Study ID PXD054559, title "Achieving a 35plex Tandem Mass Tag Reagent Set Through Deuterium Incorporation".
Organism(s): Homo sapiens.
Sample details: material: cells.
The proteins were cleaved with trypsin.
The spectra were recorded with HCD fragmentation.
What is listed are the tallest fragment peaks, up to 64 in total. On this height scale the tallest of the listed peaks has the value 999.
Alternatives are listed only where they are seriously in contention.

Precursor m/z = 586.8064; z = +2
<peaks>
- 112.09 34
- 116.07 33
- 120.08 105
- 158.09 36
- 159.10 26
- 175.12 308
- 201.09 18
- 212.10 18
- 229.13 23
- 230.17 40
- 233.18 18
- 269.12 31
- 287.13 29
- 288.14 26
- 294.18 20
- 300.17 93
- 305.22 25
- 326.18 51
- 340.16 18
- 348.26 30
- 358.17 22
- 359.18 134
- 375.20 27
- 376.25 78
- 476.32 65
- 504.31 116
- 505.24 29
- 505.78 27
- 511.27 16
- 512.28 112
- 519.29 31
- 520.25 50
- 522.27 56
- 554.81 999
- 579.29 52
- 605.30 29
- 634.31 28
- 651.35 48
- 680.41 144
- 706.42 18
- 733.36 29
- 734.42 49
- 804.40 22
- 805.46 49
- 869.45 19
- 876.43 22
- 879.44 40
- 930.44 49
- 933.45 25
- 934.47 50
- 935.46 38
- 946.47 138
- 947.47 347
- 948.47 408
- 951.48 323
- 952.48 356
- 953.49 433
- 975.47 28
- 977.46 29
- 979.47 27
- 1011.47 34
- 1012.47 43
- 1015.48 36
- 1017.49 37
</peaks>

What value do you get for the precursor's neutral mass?
That works out to 1171.598 Da: (m/z − 1.00728) × 2.

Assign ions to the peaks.
y(1) at 175.12, y(3) at 375.20, y(4) at 522.27, b(1) at 376.25, b(2) at 504.31, b(3) at 651.35, b(5) at 869.45, y(1)-NH3 at 158.09, y(2)-NH3 at 287.13, y(3)-NH3 at 358.17, y(4)-NH3 at 505.24, y(5)-CH4SO at 605.30, y(6)-CH4SO at 733.36, b(3)-NH3 at 634.31, b(4)-CH4SO at 734.42, b(5)-CH4SO at 805.46, a(1) at 348.26, a(2) at 476.32, parent-CH4SO++ at 554.81, imm R-NH3 at 112.09, imm F at 120.08, intact tag at 305.22

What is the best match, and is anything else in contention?
#1 [+304.2071]-AQM[+15.9949]FAER | confident

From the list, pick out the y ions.
y1, y3 and y4.

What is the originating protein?
Probable ATP-dependent RNA helicase DDX27 (DDX27, Q96GQ7), residues 676 to 682.